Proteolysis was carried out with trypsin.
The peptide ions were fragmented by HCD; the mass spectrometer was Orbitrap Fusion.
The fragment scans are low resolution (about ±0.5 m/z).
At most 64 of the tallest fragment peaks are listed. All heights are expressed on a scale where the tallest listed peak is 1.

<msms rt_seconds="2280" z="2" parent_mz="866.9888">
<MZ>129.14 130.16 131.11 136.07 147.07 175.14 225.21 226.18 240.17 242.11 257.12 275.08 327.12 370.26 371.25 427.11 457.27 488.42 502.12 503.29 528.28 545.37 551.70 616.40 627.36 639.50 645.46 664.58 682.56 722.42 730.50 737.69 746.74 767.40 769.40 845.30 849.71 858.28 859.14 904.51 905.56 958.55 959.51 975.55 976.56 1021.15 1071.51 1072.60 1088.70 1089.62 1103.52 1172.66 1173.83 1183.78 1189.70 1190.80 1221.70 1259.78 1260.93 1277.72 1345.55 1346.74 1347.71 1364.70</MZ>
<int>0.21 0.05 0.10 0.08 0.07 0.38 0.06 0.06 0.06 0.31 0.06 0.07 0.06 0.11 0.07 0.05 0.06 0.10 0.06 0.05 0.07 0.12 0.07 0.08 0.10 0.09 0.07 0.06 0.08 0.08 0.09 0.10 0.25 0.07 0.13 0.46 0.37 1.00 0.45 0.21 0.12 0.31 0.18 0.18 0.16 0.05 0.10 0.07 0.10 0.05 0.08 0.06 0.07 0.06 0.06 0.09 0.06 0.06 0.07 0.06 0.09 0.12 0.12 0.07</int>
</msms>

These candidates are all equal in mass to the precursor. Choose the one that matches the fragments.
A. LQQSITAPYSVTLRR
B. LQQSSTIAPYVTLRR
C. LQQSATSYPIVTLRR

The answer is LQQSSTIAPYVTLRR, option B. For the b and y ions, the match counts are 8 for A, 13 for B and 10 for C.

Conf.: almost certain
Peak labels: 136.07 (imm Y), 175.14 (y(1)), 225.21 (b(2)-NH3), 242.11 (b(2)), 370.26 (b(3)), 457.27 (b(4)), 488.42 (y(8)^2), 528.28 (y(4)-NH3), 545.37 (y(4)), 627.36 (b(6)-H2O), 645.46 (b(6)), 682.56 (y(12)^2), 746.74 (y(13)^2), 858.28 (precursor-H2O^2), 904.51 (y(7)), 905.56 (y(7) M+1), 958.55 (y(8)-NH3), 959.51 (y(8)-NH3 M+1), 975.55 (y(8)), 1071.51 (b(10)-H2O), 1088.70 (y(9)), 1089.62 (b(10)), 1172.66 (y(10)-NH3), 1189.70 (y(10)), 1259.78 (y(11)-NH3), 1346.74 (y(12)-NH3), 1347.71 (y(12)-NH3 M+1)